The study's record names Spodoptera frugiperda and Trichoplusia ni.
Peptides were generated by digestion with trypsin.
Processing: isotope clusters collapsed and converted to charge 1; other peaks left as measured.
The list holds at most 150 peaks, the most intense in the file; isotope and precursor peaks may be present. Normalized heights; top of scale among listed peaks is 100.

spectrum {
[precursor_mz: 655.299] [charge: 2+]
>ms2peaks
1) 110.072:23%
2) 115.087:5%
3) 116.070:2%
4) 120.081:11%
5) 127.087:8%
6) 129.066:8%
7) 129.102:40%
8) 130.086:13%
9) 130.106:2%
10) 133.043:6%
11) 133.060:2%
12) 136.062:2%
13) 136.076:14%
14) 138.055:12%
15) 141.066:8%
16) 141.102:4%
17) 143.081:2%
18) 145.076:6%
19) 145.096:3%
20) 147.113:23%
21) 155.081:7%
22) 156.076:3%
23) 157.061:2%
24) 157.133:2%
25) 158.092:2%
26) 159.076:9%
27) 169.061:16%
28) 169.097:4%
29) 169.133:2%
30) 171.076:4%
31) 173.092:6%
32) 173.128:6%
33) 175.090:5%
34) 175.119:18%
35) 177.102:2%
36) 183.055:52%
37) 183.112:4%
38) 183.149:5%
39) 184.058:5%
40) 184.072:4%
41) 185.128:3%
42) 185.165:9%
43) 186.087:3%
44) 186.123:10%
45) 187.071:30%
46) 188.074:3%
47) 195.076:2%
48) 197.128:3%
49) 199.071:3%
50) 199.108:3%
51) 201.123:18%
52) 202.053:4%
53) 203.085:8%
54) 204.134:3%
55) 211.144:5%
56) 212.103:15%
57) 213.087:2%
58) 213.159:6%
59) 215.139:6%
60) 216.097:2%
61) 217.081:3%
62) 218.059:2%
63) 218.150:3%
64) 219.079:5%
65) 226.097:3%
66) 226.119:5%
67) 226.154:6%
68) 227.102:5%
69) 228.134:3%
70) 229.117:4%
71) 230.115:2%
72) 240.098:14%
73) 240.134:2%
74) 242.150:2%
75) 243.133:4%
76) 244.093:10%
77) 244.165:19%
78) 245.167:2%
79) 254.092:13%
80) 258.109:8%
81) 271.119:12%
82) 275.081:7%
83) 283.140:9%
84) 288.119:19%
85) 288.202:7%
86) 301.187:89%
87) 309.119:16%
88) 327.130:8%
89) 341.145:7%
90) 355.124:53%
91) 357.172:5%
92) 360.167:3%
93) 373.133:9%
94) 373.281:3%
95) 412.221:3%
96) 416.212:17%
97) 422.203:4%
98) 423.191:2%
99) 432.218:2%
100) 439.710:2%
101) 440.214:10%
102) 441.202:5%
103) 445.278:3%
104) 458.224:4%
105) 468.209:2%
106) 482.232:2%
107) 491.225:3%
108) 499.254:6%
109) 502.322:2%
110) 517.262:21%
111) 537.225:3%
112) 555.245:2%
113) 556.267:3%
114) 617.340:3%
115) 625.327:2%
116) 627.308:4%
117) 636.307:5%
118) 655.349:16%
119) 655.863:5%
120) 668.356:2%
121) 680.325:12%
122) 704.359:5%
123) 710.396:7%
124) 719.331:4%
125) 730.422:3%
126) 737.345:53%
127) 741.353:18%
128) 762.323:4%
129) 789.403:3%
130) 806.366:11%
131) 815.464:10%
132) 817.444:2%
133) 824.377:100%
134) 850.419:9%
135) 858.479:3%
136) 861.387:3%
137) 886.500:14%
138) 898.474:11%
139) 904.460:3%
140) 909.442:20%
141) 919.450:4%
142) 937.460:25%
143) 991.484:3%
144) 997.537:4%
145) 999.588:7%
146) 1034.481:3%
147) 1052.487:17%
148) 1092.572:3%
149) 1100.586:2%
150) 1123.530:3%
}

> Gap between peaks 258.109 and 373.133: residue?
The spacing of 115.024 matches aspartate (D), whose residue mass is 115.027.

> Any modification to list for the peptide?
Modifications to report: none.

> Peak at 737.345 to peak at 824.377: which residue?
It works out to 87.032, which fits serine (S) (residue mass 87.032).

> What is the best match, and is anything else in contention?
EGADLSGYTDGPK
Probability correct: 0.99

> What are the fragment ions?
internal-GP-CO = 127.087 | internal-GA = 129.066 | y1-H2O = 129.102 | y1-NH3 = 130.086 | y1-H2O isotope = 130.106 | imm. Y = 136.076 | y1 = 147.113 | internal-GP = 155.081 | a2 = 159.076 | b2-H2O = 169.061 | internal-LS-CO = 173.128 | internal-LS-H2O = 183.112 | b2 = 187.071 | b2 isotope = 188.074 | internal-TD-H2O = 199.071 | internal-LS = 201.123 | internal-TD = 217.081 | y2-H2O = 226.154 | internal-DL = 229.117 | a3 = 230.115 | b3-H2O = 240.098 | internal-GAD = 244.093 | y2 = 244.165 | y2 isotope = 245.167 | b3 = 258.109 | y3 = 301.187 | b4-H2O = 355.124 | y7-H2O 2+ = 360.167 | b4 = 373.133 | y4 = 416.212 | b5-H2O = 468.209 | y5-H2O = 499.254 | y5 = 517.262 | b6-H2O = 555.245 | y6 = 680.325 | y7-H2O = 719.331 | y7 = 737.345 | y8-H2O = 806.366 | y8 = 824.377 | y9-H2O = 919.450 | y9 = 937.460 | y10-H2O = 1034.481 | y10 = 1052.487 | y11 = 1123.530

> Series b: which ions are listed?
b2, b3 and b4.

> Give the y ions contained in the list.
y1, y2, y3, y4, y5, y6, y7, y8, y9, y10 and y11.